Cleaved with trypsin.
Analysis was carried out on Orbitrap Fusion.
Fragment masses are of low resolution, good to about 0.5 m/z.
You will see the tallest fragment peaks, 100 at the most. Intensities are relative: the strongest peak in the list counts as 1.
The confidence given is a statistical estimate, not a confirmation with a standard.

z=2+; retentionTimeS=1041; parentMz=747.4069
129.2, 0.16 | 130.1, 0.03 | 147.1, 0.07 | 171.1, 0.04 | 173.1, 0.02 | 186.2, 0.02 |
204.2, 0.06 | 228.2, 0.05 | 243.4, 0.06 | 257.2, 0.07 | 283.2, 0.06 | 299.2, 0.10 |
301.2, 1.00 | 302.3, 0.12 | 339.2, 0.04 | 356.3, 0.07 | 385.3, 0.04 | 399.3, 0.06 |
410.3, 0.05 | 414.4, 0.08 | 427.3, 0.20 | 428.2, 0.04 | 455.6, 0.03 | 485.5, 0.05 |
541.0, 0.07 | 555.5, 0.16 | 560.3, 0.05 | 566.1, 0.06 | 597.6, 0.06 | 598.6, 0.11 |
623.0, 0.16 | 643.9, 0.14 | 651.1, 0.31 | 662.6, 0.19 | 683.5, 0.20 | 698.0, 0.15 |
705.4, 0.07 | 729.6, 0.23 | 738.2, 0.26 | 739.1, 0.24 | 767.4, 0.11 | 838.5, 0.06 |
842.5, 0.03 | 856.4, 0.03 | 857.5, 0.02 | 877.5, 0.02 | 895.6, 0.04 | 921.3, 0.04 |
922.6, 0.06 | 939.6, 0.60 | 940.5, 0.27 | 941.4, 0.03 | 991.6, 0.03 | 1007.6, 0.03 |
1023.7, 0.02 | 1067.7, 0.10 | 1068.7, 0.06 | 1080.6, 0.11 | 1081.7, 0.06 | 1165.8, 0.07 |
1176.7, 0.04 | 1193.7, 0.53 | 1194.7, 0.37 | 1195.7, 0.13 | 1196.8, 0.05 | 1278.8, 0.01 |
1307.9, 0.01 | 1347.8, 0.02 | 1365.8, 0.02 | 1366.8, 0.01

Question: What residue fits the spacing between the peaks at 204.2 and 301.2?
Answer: Difference 97.0, in line with proline (P) (residue mass 97.1).

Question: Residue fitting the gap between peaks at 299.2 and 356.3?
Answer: The residue matching the gap of 57.1 is glycine (G), residue mass 57.0.

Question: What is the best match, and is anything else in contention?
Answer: VAQGAKPGEGGQLPGK
Match confidence: 0.99

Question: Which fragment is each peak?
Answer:
129.2: y1-H2O
147.1: y1
171.1: b2
186.2: y2-H2O
204.2: y2
283.2: y3-H2O
299.2: b3
301.2: y3
339.2: b4-NH3
356.3: b4
399.3: a5
410.3: b5-NH3
414.4: y4
427.3: b5
428.2: b5 M+1
555.5: b6
598.6: y13^2+
662.6: y14^2+
698.0: y15^2+
767.4: y8-H2O
838.5: b9
842.5: y9
877.5: b10-H2O
895.6: b10
922.6: y10-NH3
939.6: y10
940.5: y10 M+1
1067.7: y11
1068.7: y11 M+1
1080.6: b12
1081.7: b12 M+1
1165.8: a13
1176.7: b13-NH3
1193.7: b13
1194.7: b13 M+1
1195.7: y13
1196.8: y13 M+1
1347.8: b15